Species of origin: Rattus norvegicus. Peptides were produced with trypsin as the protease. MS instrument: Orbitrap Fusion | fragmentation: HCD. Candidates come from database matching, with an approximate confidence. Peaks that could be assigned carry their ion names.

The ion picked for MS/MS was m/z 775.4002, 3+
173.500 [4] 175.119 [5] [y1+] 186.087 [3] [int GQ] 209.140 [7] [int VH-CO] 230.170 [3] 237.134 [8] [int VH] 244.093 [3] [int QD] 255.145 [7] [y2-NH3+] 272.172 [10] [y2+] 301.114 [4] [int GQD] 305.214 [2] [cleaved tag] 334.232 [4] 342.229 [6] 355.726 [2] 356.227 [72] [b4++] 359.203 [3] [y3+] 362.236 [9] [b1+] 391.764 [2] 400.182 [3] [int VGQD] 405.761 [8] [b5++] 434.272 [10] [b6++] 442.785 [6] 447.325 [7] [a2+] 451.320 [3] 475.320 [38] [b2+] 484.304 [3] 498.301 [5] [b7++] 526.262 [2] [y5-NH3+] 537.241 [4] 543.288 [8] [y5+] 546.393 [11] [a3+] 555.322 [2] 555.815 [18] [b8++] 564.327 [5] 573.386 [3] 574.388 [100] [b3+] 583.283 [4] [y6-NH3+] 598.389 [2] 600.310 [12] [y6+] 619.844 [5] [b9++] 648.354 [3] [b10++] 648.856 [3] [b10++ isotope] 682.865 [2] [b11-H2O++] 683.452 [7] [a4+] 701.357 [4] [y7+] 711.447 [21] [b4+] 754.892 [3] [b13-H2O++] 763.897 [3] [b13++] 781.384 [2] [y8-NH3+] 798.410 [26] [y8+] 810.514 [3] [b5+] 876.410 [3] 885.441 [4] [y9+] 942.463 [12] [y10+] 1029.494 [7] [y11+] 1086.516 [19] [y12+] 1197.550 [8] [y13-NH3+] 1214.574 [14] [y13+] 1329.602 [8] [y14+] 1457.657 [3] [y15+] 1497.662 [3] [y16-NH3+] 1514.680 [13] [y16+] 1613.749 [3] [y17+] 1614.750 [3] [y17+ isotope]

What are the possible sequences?
(+304.21)-GLVHVGQDQGSGSPTGPSSPR
Confidence in the match: firm, 99%